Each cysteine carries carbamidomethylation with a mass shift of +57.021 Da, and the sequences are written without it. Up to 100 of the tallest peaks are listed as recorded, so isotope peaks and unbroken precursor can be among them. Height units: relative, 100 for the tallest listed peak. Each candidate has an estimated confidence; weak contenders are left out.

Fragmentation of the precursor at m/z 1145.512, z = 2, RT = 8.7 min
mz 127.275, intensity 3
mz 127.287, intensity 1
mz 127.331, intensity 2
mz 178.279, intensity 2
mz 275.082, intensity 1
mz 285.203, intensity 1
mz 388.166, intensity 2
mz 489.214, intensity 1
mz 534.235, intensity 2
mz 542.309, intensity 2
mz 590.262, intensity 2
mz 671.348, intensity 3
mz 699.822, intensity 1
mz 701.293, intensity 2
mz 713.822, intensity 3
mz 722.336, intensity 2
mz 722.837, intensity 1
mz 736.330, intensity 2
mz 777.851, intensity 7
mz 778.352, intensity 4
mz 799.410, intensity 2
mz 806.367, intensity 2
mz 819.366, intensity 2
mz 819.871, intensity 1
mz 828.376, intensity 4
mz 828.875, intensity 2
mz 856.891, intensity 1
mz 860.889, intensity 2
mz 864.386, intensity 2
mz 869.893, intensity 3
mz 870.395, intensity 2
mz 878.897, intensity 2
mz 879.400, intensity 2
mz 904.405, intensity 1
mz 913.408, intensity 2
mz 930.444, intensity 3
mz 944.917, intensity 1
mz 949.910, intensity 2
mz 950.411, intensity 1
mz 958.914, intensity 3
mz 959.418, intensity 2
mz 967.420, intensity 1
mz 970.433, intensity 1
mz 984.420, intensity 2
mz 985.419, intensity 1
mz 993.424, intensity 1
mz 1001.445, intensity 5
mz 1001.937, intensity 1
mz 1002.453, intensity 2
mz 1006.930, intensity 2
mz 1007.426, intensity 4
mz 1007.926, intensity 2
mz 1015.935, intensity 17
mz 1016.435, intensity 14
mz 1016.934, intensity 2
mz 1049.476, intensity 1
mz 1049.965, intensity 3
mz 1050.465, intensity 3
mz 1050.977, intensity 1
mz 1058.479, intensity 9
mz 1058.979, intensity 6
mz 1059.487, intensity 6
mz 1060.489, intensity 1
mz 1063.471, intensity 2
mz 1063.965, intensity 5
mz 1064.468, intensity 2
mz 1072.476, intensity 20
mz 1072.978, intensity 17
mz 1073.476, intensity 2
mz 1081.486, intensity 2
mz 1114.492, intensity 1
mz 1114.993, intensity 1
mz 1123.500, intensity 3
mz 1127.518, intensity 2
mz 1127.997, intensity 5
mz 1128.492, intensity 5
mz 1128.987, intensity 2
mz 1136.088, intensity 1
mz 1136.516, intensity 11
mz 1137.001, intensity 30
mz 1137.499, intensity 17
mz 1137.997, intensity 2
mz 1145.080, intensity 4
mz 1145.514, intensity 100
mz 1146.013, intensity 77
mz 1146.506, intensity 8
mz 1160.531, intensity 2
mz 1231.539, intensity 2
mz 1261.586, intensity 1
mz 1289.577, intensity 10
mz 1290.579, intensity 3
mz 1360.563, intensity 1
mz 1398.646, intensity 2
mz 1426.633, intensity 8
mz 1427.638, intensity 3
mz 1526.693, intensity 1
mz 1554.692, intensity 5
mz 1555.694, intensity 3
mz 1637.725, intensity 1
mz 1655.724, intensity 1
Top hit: RKQEEQMETEHQTTCNLQ
Probability correct: 99%
Modified residues: only the fixed ones | Chemical formula: C90H148N30O36S2 | Calculated monoisotopic mass: 2289.0114 Da | Cleavages seen: 15 of 17 | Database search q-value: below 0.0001 | Taxon: Mus musculus
Annotation: int. CN (275.082); b2 (285.203); int. CNL (388.166); int. TCNL (489.214); y4 (534.235); b4 (542.309); b5 (671.348); b11++ (713.822); y6 (736.330); b12++ (777.851); b12++ M+1 (778.352); b6 (799.410); b13-H2O++ (819.366); b13-H2O++ M+1 (819.871); b13++ (828.376); b13++ M+1 (828.875); y7 (864.386); b14-H2O++ (869.893); b14-H2O++ M+1 (870.395); b14++ (878.897); b14++ M+1 (879.400); b7-NH3 (913.408); b7 (930.444); b15-H2O++ (949.910); b15-H2O++ M+1 (950.411); b15++ (958.914); b15++ M+1 (959.418); y8-NH3 (984.420); y8-NH3 M+1 (985.419); y8 (1001.445); y8 M+1 (1002.453); b16-H2O++ (1006.930); b16-NH3++ (1007.426); b16-NH3++ M+1 (1007.926); b16++ (1015.935); b16++ M+1 (1016.435); b16++ M+2 (1016.934); b17-H2O++ (1063.471); b17-NH3++ (1063.965); b17-NH3++ M+1 (1064.468); b17++ (1072.476); b17++ M+1 (1072.978); b17++ M+2 (1073.476); precursor-H2O++ (1136.516); precursor-NH3++ (1137.001); precursor-NH3++ M+1 (1137.499); precursor-NH3++ M+2 (1137.997); precursor++ (1145.514); precursor++ M+1 (1146.013); precursor++ M+2 (1146.506); b9 (1160.531); y10 (1231.539); a10 (1261.586); b10 (1289.577); b10 M+1 (1290.579); y11 (1360.563); a11 (1398.646); b11 (1426.633); b11 M+1 (1427.638); a12 (1526.693); b12 (1554.692); b12 M+1 (1555.694); b13-H2O (1637.725); b13 (1655.724)

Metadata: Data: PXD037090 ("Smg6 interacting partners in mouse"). Sample source (organism): Mus musculus. Sample details: material: chromatoid body from testis; genotype: control (Smg6 floxed, Ngn3-Cre negative); extract: DDX4 immunoprecipitation (chromatoid body isolation). For digestion, trypsin was used. Note that the data were acquired on LTQ Orbitrap Elite with HCD fragmentation.